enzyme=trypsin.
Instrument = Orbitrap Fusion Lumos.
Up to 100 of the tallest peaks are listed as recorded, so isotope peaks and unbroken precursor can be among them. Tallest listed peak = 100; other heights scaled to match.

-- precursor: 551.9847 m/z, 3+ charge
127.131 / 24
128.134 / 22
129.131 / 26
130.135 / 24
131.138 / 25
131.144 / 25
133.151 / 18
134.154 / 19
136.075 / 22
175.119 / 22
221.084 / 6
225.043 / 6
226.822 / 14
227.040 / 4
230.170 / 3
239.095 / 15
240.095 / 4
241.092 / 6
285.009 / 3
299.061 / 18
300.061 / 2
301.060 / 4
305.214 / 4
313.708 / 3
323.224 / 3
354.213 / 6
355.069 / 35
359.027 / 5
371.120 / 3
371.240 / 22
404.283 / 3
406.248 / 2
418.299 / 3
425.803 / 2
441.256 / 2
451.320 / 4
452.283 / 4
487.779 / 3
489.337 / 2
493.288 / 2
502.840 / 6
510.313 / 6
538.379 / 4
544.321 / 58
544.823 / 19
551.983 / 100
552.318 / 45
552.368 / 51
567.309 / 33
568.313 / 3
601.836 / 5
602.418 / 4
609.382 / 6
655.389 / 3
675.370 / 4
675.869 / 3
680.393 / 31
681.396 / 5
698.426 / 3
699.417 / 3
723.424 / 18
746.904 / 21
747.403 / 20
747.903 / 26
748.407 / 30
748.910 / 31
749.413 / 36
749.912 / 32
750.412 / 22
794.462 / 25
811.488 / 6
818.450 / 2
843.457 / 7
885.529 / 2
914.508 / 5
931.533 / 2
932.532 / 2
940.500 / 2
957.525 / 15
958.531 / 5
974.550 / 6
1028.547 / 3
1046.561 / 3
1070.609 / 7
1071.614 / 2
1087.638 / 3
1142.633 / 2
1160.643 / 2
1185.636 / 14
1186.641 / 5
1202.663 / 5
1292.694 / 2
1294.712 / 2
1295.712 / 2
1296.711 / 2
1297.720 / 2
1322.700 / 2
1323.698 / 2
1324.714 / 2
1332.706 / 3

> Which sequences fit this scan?
[+304.2071]-FDLYANVRPVR
P(correct): 0.99

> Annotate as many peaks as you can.
127.131 = reporter | 128.134 = reporter | 129.131 = reporter | 130.135 = reporter | 131.138 = reporter | 131.144 = reporter | 133.151 = reporter | 134.154 = reporter | 136.075 = Y immonium | 175.119 = y1 | 305.214 = cleaved tag | 313.708 = y5++ | 354.213 = y3-NH3 | 371.240 = y3 | 406.248 = y7++ | 441.256 = ANVR internal | 452.283 = b1 | 487.779 = y8++ | 510.313 = y4-NH3 | 544.321 = y9++ | 544.823 = y9++ isotope | 551.983 = precursor+++ | 552.318 = precursor+++ isotope | 567.309 = b2 | 568.313 = b2 isotope | 601.836 = y10++ | 609.382 = y5-NH3 | 680.393 = b3 | 681.396 = b3 isotope | 723.424 = y6-NH3 | 794.462 = y7-NH3 | 811.488 = y7 | 843.457 = b4 | 957.525 = y8-NH3 | 958.531 = y8-NH3 isotope | 974.550 = y8 | 1070.609 = y9-NH3 | 1071.614 = y9-NH3 isotope | 1087.638 = y9 | 1185.636 = y10-NH3 | 1186.641 = y10-NH3 isotope | 1202.663 = y10